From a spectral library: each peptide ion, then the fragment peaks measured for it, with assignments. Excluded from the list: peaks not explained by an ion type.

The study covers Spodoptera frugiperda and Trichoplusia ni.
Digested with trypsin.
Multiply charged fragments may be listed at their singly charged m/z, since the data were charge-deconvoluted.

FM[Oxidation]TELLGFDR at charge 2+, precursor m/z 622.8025
120.081 19 F immonium
175.119 11 y1
231.113 5 b2-64
249.092 3 M[Oxidation]T internal
295.111 18 b2
332.161 3 b3-64
378.145 3 b3-18
396.161 3 b3
437.216 2 y3
466.746 2 y8-18^2
494.237 31 y4
525.201 3 b4
590.291 1 y5-17
607.320 28 y5
720.406 31 y6
849.448 25 y7
932.484 10 y8-18
950.494 100 y8
1097.524 2 y9
Confidence: almost certain